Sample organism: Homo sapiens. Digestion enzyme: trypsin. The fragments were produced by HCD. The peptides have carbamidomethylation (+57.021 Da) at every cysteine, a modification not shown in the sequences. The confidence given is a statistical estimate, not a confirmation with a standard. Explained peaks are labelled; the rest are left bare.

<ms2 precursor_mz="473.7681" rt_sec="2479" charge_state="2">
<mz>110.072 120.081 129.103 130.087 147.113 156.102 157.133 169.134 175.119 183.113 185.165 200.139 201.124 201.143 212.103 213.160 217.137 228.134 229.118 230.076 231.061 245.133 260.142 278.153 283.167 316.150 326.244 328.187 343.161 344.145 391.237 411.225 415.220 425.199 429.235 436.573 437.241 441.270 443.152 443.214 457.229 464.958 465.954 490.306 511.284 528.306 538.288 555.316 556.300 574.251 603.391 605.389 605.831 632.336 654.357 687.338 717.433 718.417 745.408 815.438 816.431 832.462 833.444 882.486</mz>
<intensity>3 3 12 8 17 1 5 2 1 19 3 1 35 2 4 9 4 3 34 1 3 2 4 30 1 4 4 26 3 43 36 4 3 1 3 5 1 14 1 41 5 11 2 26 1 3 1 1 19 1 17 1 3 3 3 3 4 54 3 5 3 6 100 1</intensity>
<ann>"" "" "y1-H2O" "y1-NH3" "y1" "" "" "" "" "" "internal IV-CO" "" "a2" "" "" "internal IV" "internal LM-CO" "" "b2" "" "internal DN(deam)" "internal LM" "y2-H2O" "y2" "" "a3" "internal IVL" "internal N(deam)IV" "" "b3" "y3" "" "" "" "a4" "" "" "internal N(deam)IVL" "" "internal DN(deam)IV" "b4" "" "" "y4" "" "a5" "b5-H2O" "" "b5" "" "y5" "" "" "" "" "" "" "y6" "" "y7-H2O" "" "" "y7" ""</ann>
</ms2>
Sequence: IDN(deam)IVLMK - 99%
Mods: deamidation on N3
Theoretical neutral mass: 945.5205 Da
Precursor mass error: +1.2 ppm
Share of listed intensity explained: 83%
Bonds covered: 7 of 7
Protein's organism: Homo sapiens
Observed mass: 945.522 Da
Residues the ladder does not order: none